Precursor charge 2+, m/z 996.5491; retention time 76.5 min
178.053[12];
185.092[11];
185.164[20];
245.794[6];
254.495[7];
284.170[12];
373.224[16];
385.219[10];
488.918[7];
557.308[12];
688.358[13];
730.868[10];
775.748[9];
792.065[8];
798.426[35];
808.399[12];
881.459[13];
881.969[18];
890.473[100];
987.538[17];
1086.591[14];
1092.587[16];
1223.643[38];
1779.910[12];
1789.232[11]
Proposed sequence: VIPSPFKHADIVTTTTHK
Confidence: 90%
Molecular formula: C91H146N24O26 | Share of listed intensity explained: 82% | Backbone bonds with an ion: 8 of 17 | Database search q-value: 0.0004 | Protein: Serine hydroxymethyltransferase, mitochondrial (SHMT2, P34897) | Location: 263-280 | Taxon: Homo sapiens | Neutral mass: 1991.084 Da
Explained peaks:
185.09,PS internal
185.16,a2+
284.17,y2+
373.22,PFK internal
385.22,y3+
557.31,PSPFK internal
688.36,y6+
798.43,y14++
881.46,y16-H2O++
881.97,y16-NH3++
890.47,y16++
987.54,prec-H2O++
1086.59,y10+
1092.59,b10+
1223.64,y11+
1779.91,y16+

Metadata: Species in the dataset: Homo sapiens and Mus musculus. Protease used: trypsin. The mass spectrometer used for acquisition was Q Exactive.